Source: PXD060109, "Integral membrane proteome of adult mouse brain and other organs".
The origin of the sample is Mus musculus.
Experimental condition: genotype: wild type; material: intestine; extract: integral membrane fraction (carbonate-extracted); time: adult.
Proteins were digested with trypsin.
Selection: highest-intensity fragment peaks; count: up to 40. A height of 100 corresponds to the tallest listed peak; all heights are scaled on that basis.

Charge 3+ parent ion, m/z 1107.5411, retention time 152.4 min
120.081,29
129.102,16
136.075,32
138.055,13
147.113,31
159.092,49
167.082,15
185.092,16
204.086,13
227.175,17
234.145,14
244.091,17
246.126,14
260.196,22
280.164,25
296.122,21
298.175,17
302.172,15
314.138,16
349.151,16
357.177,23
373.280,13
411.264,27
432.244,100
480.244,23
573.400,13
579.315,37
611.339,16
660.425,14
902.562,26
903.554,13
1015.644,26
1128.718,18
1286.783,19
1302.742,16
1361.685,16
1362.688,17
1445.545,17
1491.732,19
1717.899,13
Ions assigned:
147.113,y1
260.196,y2
373.280,y3
573.400,y5
660.425,y6
902.562,y8
1015.644,y9
1128.718,y10
1286.783,y12
1445.545,b12
129.102,y1-H2O
246.126,a2
120.081,immonium F
136.075,immonium Y
Candidate sequences:
- C[Carbamidomethyl]LFGFDSNC[Carbamidomethyl]QESPSEYISAILELSSLIIK, 90%
Mods: carbamidomethylation on C1 and carbamidomethylation on C9
Chemical formula: C147H230N34O49S2
Calculated monoisotopic mass: 3319.5992 Da
Mass error: +0.7 ppm
Cleavages seen: 10 of 28
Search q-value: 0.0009
Measured neutral mass: 3319.601 Da
Stretches of unproven order: C1-S12, P13-I17, S18-A19, E22-L23, S25-L26